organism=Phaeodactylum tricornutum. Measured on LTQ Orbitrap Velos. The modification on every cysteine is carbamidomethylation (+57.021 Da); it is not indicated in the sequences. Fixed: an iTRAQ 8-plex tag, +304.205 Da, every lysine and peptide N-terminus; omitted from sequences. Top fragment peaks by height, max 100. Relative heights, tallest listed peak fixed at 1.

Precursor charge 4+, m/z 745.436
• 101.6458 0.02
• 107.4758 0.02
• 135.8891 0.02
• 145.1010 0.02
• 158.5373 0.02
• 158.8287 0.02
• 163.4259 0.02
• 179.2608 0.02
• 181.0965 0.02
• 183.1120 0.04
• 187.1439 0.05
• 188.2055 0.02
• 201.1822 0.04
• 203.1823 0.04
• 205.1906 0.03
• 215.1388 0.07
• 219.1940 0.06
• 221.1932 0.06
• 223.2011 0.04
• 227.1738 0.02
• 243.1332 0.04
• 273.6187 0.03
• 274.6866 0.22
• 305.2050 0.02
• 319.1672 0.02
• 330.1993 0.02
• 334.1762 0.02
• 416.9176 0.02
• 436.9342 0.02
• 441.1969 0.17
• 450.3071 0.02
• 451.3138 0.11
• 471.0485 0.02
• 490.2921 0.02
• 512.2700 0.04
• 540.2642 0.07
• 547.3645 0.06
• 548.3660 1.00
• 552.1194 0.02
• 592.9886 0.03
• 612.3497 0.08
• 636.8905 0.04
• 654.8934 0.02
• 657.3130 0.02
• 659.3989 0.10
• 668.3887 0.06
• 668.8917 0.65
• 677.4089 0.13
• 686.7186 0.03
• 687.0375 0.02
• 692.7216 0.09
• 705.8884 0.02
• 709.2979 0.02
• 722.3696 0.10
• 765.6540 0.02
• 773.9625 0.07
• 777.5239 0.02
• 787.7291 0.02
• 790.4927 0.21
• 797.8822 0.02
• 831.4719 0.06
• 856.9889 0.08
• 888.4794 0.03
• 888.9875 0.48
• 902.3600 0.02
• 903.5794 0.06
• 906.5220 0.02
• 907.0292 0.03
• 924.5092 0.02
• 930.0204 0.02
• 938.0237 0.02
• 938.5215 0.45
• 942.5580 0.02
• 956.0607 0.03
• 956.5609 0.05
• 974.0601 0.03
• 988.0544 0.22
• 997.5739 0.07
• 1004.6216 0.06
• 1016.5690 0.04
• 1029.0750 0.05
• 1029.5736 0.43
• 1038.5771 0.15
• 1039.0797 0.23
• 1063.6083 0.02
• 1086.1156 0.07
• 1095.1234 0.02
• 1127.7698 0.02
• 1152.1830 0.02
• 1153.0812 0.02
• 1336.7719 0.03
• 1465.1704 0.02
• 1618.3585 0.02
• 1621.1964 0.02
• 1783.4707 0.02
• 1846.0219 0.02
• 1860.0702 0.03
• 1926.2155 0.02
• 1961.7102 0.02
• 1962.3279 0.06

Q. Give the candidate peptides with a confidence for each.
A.
#1 GQM[Oxidation]GPKIPLDDVVTILEPK (98%)

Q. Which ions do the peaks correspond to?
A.
mz,ion
187.1439,internal TI-CO
215.1388,internal TI
227.1738,internal IL
243.1332,internal LE
274.6866,y2²⁺
305.2050,intact tag
330.1993,y3-H2O²⁺
441.1969,internal PLDD
451.3138,y1
490.2921,b2
540.2642,internal PLDDV
548.3660,y2
612.3497,b6²⁺
659.3989,y9²⁺
668.8917,b7²⁺
677.4089,y3
773.9625,b9²⁺
790.4927,y4
831.4719,b10²⁺
888.9875,b11²⁺
903.5794,y5
938.5215,b12²⁺
988.0544,b13²⁺
1004.6216,y6
1029.5736,b14-H2O²⁺
1038.5771,b14²⁺
1039.0797,b14²⁺ M+1
1086.1156,b15-H2O²⁺
1095.1234,b15²⁺
1336.7719,b7